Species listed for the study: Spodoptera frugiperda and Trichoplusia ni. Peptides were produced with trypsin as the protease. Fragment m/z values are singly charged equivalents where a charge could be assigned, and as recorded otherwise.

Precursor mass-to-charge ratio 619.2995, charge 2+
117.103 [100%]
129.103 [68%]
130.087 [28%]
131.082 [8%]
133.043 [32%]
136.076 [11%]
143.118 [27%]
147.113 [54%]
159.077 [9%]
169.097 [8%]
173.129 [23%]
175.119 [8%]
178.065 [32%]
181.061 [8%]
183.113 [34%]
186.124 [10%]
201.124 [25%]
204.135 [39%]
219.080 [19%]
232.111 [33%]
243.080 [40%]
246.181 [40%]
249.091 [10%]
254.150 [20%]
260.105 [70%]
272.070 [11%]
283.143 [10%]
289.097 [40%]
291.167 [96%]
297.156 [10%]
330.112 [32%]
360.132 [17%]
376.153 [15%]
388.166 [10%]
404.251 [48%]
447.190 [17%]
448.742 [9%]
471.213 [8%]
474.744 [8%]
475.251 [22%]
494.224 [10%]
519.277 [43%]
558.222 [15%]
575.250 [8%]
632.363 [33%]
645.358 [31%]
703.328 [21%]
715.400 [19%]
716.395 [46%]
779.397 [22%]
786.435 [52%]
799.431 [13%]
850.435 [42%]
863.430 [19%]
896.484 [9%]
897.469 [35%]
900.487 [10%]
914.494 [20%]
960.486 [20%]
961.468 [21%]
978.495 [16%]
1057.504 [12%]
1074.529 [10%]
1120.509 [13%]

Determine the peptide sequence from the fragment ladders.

Precursor m/z = 619.2995, charge = 2+, neutral mass = 1236.584 Da.

y ladder (C-terminus first), start = water + proton (19.018):
y1 147.113: +128.095 = K
y2 204.135: +57.022 = G
y3 291.167: +87.032 = S
y4 404.251: +113.084 = L/I
y5 519.277: +115.026 = D
y6 632.363: +113.086 = L/I
y7 779.397: +147.034 = M(+15.99)
y8 850.435: +71.038 = A
y9 978.495: +128.060 = Q
Delta mass, final y ion to intact peptide (MH+): 259.10 = a gap consistent with C(+57.02) + V, or M + Q

b ions in order from the N-terminus, measured from a proton (1.007):
b2 260.105: +259.098 = a gap consistent with C(+57.02) + V, or M + Q
b3 388.166: +128.061 = Q

Sequence with mass gaps: [259.098]QAM[Oxidation]LDLSGK. Each L may be isoleucine.

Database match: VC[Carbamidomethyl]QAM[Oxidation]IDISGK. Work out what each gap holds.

259.098 = VC[Carbamidomethyl] (calculated 259.099)
Whole peptide: calculated 1236.584 Da, measured 1236.584.

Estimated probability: 99%
Marked peaks:
129.103 y1-H2O+
130.087 y1-NH3+
133.043 imm. C(cam)
147.113 y1+
186.124 y2-H2O+
204.135 y2+
232.111 a2+
260.105 b2+
291.167 y3+
360.132 int C[Carbamidomethyl]QA
376.153 int M[Oxidation]ID
388.166 b3+
404.251 y4+
447.190 int AM[Oxidation]ID
519.277 y5+
632.363 y6+
715.400 y7-CH4SO+
779.397 y7+
786.435 y8-CH4SO+
850.435 y8+
914.494 y9-CH4SO+
960.486 y9-H2O+
961.468 y9-NH3+
978.495 y9+
1074.529 y10-CH4SO+
1120.509 y10-H2O+